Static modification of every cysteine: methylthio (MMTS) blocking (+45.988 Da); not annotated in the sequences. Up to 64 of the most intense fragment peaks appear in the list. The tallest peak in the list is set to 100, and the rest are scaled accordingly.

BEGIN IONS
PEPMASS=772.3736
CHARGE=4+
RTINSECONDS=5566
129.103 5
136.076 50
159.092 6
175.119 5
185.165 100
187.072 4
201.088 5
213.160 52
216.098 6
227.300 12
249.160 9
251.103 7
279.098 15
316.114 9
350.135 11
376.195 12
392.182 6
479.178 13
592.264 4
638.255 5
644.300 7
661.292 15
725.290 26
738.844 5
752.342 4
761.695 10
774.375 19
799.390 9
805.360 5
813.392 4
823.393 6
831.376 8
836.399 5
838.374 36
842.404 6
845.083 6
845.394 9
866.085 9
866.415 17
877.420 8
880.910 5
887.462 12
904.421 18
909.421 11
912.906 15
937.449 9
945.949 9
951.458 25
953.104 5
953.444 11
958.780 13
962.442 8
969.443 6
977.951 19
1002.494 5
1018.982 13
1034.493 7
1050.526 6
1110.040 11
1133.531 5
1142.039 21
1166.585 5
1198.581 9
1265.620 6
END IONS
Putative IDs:
- VLYDAEISQIHQSVTDTNVILSM[+15.9949]DNSR with a sodium ion in place of a proton (+21.982 Da) (unlocalised) (confidence 90%)
Species: Homo sapiens
Measured neutral mass: 3085.465 Da
Assignments: 175.119 [y1] | 376.195 [y3] | 638.255 [y5] | 725.290 [y6] | 838.374 [y7] | 951.458 [y8] | 1050.526 [y9] | 1265.620 [y11] | 752.342 [y13²⁺] | 845.394 [y15²⁺] | 909.421 [y16²⁺] | 977.951 [y17²⁺] | 1034.493 [y18²⁺] | 1142.039 [y20²⁺] | 761.695 [y20³⁺] | 1198.581 [y21²⁺] | 799.390 [y21³⁺] | 842.404 [y22³⁺] | 866.085 [y23³⁺] | 904.421 [y24³⁺] | 958.780 [y25³⁺] | 213.160 [b2] | 1018.982 [b18²⁺] | 661.292 [y6-CH4SO] | 774.375 [y7-CH4SO] | 887.462 [y8-CH4SO] | 813.392 [y15-CH4SO²⁺] | 877.420 [y16-CH4SO²⁺] | 945.949 [y17-CH4SO²⁺] | 969.443 [y17-NH3²⁺] | 1002.494 [y18-CH4SO²⁺] | 1110.040 [y20-CH4SO²⁺] | 1133.531 [y20-NH3²⁺] | 1166.585 [y21-CH4SO²⁺] | 953.444 [b17-NH3²⁺] | 185.165 [a2] | 187.072 [internal DA] | 201.088 [internal AE] | 216.098 [internal SQ] | 251.103 [internal YD-CO] | 279.098 [internal YD] | 316.114 [internal DAE] | 350.135 [internal YDA] | 392.182 [internal LYD] | 479.178 [internal YDAE] | 136.076 [imm(Y)] | 866.415 [y23³⁺ M+1]

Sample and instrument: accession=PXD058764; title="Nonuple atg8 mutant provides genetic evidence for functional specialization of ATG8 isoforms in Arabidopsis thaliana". The sample analysed here came from Arabidopsis thaliana. Experimental condition: strain: Col-0; material: seedlings, 7-day-old; extract: streptavidin pull-down of biotinylated proteins, on-bead trypsin digest. The peptides come from proteins digested with trypsin. Instrument and fragmentation method: Orbitrap Exploris 480, HCD.